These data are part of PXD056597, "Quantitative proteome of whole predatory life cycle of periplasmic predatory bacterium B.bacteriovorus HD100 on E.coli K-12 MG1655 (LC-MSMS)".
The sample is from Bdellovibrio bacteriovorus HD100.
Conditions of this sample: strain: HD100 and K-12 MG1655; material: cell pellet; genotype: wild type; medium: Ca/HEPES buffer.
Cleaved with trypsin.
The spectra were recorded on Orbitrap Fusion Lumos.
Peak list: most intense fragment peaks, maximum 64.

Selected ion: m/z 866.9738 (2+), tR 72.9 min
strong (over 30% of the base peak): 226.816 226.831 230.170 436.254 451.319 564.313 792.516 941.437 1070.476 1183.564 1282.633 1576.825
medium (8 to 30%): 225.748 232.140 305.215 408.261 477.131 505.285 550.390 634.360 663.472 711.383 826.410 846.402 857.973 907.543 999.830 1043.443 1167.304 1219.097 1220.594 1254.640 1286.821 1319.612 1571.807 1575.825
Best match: [+304.2071]-MQFDDELVK[+304.2071] (99%)
Mods: a TMTpro tag on the N-terminus and a TMTpro tag on K9
Molecular formula: C65[13C]14H127N13[15N]4O23S
Theoretical neutral mass: 1731.9363 Da
Error: -1.8 ppm
Precursor neutral mass: 1731.933 Da
Annotation: tag ion = 305.22; a1 = 408.26; b1 = 436.25; y1 = 451.32; y2 = 550.39; b2 = 564.31; y3 = 663.47; b3 = 711.38; y4 = 792.52; b4 = 826.41; parent-H2O++ = 857.97; y5 = 907.54; b5 = 941.44; b6 = 1070.48; b7 = 1183.56; a8 = 1254.64; b8 = 1282.63